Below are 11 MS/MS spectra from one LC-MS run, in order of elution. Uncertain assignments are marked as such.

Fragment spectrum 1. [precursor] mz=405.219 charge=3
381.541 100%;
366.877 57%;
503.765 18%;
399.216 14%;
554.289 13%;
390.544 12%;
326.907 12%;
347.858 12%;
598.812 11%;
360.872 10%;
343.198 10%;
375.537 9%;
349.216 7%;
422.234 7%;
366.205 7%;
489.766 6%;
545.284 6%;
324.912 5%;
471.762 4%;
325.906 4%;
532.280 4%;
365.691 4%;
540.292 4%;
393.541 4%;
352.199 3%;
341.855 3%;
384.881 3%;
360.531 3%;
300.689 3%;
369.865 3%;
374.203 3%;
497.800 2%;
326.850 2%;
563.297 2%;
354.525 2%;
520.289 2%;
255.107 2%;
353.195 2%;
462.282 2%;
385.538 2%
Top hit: DRYRRIYTA
Conf.: 90%
Protein: E3 ubiquitin-protein ligase MYCBP2 (MYCBP2, O75592)
Taxon: Homo sapiens
Order not fixed by the main ion series: Y3-R5, I6-A9
Annotated peaks: y7++ (471.762), y8+++ +R (366.877), b5++ (374.203), b2-NH3 (255.107), b5-NH3++ (365.691), b6-NH3++ (422.234), b7-NH3++ (503.765), b8-NH3++ (554.289), prec-H2O+++ (399.216)

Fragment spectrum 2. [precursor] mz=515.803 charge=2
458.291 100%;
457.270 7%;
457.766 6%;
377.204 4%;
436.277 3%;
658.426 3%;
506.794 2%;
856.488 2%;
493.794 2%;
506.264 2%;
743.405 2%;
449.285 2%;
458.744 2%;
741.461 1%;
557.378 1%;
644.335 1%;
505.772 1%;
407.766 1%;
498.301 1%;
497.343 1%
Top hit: DTRTGLVLR
Conf.: 99%
Protein: WD repeat-containing protein 81 (WDR81, Q562E7)
Taxon: Homo sapiens
Order not fixed by the main ion series: G5-L6
Annotated peaks: y5 (557.378), y6 +T (658.426), y7++ +R (407.766), y8++ +T (458.291), b6 (644.335), b7 +V (743.405), b8 +L (856.488), y8-H2O++ (449.285), prec-H2O++ (506.794)

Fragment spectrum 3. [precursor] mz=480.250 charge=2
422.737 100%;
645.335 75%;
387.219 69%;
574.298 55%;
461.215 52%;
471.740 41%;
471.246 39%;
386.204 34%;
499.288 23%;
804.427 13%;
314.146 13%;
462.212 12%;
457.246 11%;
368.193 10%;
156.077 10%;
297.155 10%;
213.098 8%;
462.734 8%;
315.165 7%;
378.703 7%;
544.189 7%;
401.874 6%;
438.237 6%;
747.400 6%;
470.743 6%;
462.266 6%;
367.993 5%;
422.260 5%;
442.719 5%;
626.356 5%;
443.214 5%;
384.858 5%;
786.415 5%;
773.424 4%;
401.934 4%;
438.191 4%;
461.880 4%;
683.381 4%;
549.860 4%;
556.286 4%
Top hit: DAKAIFTGH
Conf.: 99%
Protein: Histone-binding protein RBBP7 (RBBP7, Q16576)
Taxon: Homo sapiens
Order not fixed by the main ion series: none
Annotated peaks: y1 +H (156.077), y2 +G (213.098), y3 +T (314.146), y4 +F (461.215), y5 +I (574.298), y6 +A (645.335), y7 +K (773.424), y7++ (387.219), y8++ +A (422.737), b3 +DAK (315.165), b4 +A (386.204), b5 +I (499.288), b7 +FT (747.400), b8 +G (804.427), y5-H2O (556.286), y7-NH3++ (378.703), b3-H2O (297.155), b4-H2O (368.193), b8-H2O (786.415), prec-H2O++ (471.246), prec-NH3++ (471.740)

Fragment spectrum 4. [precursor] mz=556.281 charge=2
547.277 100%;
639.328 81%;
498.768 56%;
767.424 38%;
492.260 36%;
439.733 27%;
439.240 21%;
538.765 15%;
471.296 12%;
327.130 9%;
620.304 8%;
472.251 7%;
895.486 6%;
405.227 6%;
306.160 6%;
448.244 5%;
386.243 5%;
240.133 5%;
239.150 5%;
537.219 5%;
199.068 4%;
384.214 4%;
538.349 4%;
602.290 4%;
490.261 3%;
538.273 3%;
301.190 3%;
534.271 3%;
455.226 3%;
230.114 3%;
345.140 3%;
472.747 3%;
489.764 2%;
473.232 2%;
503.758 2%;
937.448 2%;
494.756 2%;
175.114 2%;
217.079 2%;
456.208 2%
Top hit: DTQKFSVMR
Conf.: 99%
Protein: DNA replication licensing factor MCM2 (MCM2, P49736)
Taxon: Homo sapiens
Order not fixed by the main ion series: none
Annotated peaks: y2 +MR (306.160), y3 +V (405.227), y4 +S (492.260), y5 +F (639.328), y6 +K (767.424), y6++ (384.214), y7 +Q (895.486), y7++ (448.244), y8++ +T (498.768), b2 +DT (217.079), b3 +Q (345.140), b4 +K (473.232), b5 +F (620.304), b8 +SVM (937.448), y7-H2O++ (439.240), y7-NH3++ (439.733), y8-H2O++ (489.764), y8-NH3++ (490.261), b3-H2O (327.130), b4-H2O (455.226), b4-NH3 (456.208), b5-H2O (602.290), prec-H2O++ (547.277), int TQ (230.114)

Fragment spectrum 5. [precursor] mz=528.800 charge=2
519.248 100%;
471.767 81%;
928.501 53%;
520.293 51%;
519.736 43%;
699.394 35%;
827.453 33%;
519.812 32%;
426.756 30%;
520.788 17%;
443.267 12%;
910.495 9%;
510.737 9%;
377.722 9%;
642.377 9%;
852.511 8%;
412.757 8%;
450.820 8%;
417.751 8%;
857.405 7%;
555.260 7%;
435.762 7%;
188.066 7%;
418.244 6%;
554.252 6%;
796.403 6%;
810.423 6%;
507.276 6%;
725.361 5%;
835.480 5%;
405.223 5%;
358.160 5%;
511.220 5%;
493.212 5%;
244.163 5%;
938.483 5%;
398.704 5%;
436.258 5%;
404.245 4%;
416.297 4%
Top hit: KTQGPRALW
Conf.: 99%
Protein: Mitochondrial outer membrane protein SLC25A46 (SLC25A46, Q96AG3)
Taxon: Homo sapiens
Order not fixed by the main ion series: P5-L8
Annotated peaks: y5 (642.377), y6 +G (699.394), y7 +Q (827.453), y8 +T (928.501), b8 (852.511), b8++ (426.756), y7-NH3 (810.423), y8-H2O (910.495), b8-NH3 (835.480), b8-H2O++ (417.751), b8-NH3++ (418.244), prec-NH3++ (520.293)

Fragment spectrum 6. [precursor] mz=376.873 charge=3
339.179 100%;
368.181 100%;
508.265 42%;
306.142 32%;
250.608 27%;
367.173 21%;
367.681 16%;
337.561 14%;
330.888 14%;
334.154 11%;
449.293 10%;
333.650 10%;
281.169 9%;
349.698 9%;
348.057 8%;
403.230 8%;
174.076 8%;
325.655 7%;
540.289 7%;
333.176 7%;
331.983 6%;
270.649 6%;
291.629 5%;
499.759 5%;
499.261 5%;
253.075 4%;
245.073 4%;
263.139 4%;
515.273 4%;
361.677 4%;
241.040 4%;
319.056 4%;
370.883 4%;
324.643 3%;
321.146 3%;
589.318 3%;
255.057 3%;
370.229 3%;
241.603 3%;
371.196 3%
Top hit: VRWFHRDL
Conf.: 90%
Protein: Tyrosine-protein phosphatase non-receptor type 6 (PTPN6, P29350)
Taxon: Homo sapiens
Order not fixed by the main ion series: R2-F4, R6-D7
Annotated peaks: y3 +RDL (403.230), y4 +H (540.289), y4++ (270.649), y7++ +RWF (515.273), b4 (589.318), b7++ +HRD (499.261), prec-NH3+++ (371.196), b7++ 13C (499.759)

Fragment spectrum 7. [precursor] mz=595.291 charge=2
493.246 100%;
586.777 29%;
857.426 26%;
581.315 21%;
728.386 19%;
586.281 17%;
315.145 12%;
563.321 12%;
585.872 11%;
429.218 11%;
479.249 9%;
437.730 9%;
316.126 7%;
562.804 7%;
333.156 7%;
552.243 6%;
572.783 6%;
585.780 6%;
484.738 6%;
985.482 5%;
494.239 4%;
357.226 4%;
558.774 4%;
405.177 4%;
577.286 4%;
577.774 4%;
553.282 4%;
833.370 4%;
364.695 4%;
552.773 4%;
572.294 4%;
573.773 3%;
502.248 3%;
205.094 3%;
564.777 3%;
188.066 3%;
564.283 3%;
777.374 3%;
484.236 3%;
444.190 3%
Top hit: SLRSHFEQW
Conf.: 99%
Order not fixed by the main ion series: S1-R3, S4-H5
Annotated peaks: y1 +W (205.094), y2 +Q (333.156), b3 +SLR (357.226), b5 +SH (581.315), b6 +F (728.386), b6++ (364.695), b7 +E (857.426), b7++ (429.218), b8 +Q (985.482), b8++ (493.246), y2-H2O (315.145), y2-NH3 (316.126), y3-H2O (444.190), b5-NH3 (564.283), b8-H2O++ (484.236), b8-NH3++ (484.738), prec-H2O++ (586.281), prec-NH3++ (586.777), int FEQ (405.177)

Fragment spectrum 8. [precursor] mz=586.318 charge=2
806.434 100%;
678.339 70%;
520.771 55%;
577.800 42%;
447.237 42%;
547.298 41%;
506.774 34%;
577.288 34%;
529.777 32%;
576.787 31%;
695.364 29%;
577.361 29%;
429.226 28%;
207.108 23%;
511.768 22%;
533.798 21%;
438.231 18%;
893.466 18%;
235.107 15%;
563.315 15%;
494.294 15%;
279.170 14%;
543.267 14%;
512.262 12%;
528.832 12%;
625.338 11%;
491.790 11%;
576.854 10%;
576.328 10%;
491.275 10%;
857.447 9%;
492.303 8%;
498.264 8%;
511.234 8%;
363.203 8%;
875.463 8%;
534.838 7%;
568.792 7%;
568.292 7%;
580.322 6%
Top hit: NRYIMKSFL
Conf.: 99%
Protein: Serine/threonine-protein phosphatase 4 regulatory subunit 3A (PPP4R3A, Q6IN85)
Taxon: Homo sapiens
Order not fixed by the main ion series: N1-I4
Annotated peaks: y2 +FL (279.170), y4 +KS (494.294), y5 +M (625.338), b4 (547.298), b5 +M (678.339), b6 +K (806.434), b7 +S (893.466), b7++ (447.237), b8++ +F (520.771), b7-H2O (875.463), b7-H2O++ (438.231), b8-H2O++ (511.768), b8-NH3++ (512.262), prec-NH3++ (577.800), int SF (235.107), int KSF (363.203)

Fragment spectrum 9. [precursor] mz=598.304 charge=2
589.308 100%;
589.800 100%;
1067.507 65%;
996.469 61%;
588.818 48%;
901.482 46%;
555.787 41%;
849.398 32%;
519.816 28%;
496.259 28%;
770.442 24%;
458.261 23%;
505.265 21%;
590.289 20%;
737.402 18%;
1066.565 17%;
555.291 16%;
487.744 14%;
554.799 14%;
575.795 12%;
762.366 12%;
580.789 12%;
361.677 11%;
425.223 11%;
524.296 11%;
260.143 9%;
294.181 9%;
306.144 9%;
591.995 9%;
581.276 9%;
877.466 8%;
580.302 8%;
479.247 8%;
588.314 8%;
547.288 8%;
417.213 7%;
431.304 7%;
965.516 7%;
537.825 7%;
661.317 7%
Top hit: KAFSTRWNW
Conf.: 99%
Protein: Phosphatidylinositol 3-kinase catalytic subunit type 3 (PIK3C3, Q8NEB9)
Taxon: Homo sapiens
Order not fixed by the main ion series: R6-W7
Annotated peaks: y4 (661.317), y5 +T (762.366), y6 +S (849.398), y7 +F (996.469), y8 +A (1067.507), b7 (877.466), b8++ +N (496.259), b4-NH3 (417.213), b8-NH3++ (487.744), int AFS (306.144)
Likely also present: KTLDQAIMKF, 2+, precursor 597.83. Ions: y2 (294.181), y3 (425.223), b4 (458.261), y6 (737.402), b7 (770.442), b8 (901.482), y8 (965.516), y9 (1066.565)

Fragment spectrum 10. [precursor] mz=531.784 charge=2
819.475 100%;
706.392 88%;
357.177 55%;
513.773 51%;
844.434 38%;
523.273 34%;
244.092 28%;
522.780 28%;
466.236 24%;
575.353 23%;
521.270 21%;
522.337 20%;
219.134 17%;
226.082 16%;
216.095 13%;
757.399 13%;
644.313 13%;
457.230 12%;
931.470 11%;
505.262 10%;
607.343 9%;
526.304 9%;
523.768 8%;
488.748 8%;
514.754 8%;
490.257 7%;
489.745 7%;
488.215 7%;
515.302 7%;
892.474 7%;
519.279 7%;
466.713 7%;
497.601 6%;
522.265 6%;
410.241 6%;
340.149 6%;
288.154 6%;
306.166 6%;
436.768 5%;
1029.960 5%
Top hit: NEIMRLSSL
Conf.: 60%
Could also be: ENIMRLSSL, probability 35%
Another sequence also explains some of the peaks.
Annotated peaks, taking the likeliest candidate: y2 +SL (219.134), y3 +S (306.166), y5 +RL (575.353), y6 +M (706.392), y7 +I (819.475), y7++ (410.241), b2 +NE (244.092), b3 +I (357.177), b4 +M (488.215), b5 +R (644.313), b6 +L (757.399), b7 +S (844.434), b8 +S (931.470), b8++ (466.236), y3-H2O (288.154), b2-H2O (226.082), b3-NH3 (340.149), b8-H2O++ (457.230), a2 (216.095), prec-H2O++ (522.780), prec-NH3++ (523.273)

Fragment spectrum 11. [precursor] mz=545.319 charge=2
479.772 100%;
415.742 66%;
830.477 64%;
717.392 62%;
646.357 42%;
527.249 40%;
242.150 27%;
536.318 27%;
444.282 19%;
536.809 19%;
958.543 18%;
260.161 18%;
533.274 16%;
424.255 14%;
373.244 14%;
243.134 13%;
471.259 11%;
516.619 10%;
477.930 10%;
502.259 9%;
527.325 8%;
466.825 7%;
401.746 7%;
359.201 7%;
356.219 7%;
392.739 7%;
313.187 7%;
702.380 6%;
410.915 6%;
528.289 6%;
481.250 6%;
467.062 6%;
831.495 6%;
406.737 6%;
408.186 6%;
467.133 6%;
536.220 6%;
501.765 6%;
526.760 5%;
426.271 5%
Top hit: KQFELALQL
Conf.: 99%
Protein: Vam6/Vps39-like protein (VPS39, Q96JC1)
Taxon: Homo sapiens
Order not fixed by the main ion series: K1-E4
Annotated peaks: y2 +QL (260.161), y3 +L (373.244), y4 +A (444.282), b4 (533.274), b5 +L (646.357), b6 +A (717.392), b6++ (359.201), b7 +L (830.477), b7++ (415.742), b8 +Q (958.543), b8++ (479.772), y2-H2O (242.150), y2-NH3 (243.134), y3-NH3 (356.219), y4-H2O (426.271), b7-H2O++ (406.737), b8-NH3++ (471.259), prec-H2O++ (536.318), prec-NH3++ (536.809), int ALQ (313.187)

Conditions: The sample was prepared from Homo sapiens. Sample conditions: material: peripheral blood mononuclear cells; clinical group: acute myeloid leukemia; extract: HLA-bound peptides (immunoprecipitation). No protease step here; the peptides were measured undigested. Ions fragmented via CID.